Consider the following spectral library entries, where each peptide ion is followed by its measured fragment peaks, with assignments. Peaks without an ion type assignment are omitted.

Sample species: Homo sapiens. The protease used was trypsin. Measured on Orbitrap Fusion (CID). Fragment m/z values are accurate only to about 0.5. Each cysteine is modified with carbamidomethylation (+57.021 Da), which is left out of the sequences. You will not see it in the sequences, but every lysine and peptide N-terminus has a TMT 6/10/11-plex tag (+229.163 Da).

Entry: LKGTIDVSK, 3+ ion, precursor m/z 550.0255
343.3 | 10 <b1>
376.3 | 35 <y1>
377.3 | 7 <y1 13C>
429.9 | 68 <b4++>
463.3 | 43 <y2>
464.3 | 12 <y2 13C>
486.6 | 50 <b5++>
562.4 | 100 <y3>
563.4 | 19 <y3 13C>
593.5 | 37 <b7++>
636.8 | 31 <b8++>
653.5 | 27 <y8++>
677.3 | 41 <y4>
678.3 | 5 <y4 13C>
Chance of being right: 99%

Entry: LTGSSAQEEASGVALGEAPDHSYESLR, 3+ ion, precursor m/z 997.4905
343.3 | 6 <b1>
444.3 | 5 <b2>
446.3 | 5 <y7++>
501.3 | 6 <b3>
504.2 | 5 <y4>
588.1 | 35 <b4>
667.4 | 12 <y5>
724.1 | 25 <b13++>
737.6 | 17 <y13++>
746.4 | 26 <b6>
747.6 | 8 <b6 13C>
754.3 | 21 <y6>
755.4 | 9 <y6 13C>
759.5 | 10 <b14++>
851.2 | 11 <y16++>
874.3 | 38 <b7>
891.2 | 37 <y7>
894.5 | 10 <y17++>
930.2 | 12 <y18++>
944.5 | 16 <b18++>
989.3 | 5 <y8-NH3>
1003.3 | 18 <b8>
1004.2 | 8 <b8 13C>
1006.2 | 5 <y8>
1103.3 | 100 <y9>
1104.3 | 66 <y9 13C>
1132.3 | 25 <b9>
1174.3 | 31 <y10>
1175.3 | 24 <y10 13C>
1203.4 | 27 <b10>
1204.6 | 18 <b10 13C>
1244.2 | 6 <b23++>
1290.5 | 11 <b11>
1291.7 | 8 <b11 13C>
1303.4 | 14 <y11>
1304.4 | 10 <y11 13C>
1308.7 | 15 <b24++>
1324.8 | 10 <y26++>
1342.5 | 5 <y12-H2O>
1347.5 | 13 <b12>
1348.5 | 8 <b12 13C>
1360.5 | 76 <y12>
1361.5 | 56 <y12 13C>
1408.8 | 8 <b26++>
1446.7 | 22 <b13>
1447.8 | 14 <b13 13C>
1473.7 | 22 <y13>
1474.7 | 21 <y13 13C>
1816.8 | 8 <b17>
1817.7 | 8 <b17 13C>
Chance of being right: 99%

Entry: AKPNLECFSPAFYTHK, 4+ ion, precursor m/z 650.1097
257.4 | 15 <y2++>
307.9 | 11 <y3++>
376.4 | 34 <y1>
377.4 | 8 <y1 13C>
463.1 | 10 <y5++>
492.0 | 12 <b5++>
513.4 | 49 <y2>
514.4 | 10 <y2 13C>
547.1 | 14 <y7++>
556.6 | 28 <b6++>
614.4 | 40 <y3>
630.5 | 9 <a2>
636.5 | 23 <b7++>
641.6 | 18 <b2-NH3 or y14-H2O+++>
710.2 | 33 <b8++>
753.9 | 81 <b9++>
777.3 | 17 <y4>
778.4 | 9 <y4 13C>
837.8 | 100 <b11++>
1043.5 | 17 <b14++>
Chance of being right: 99%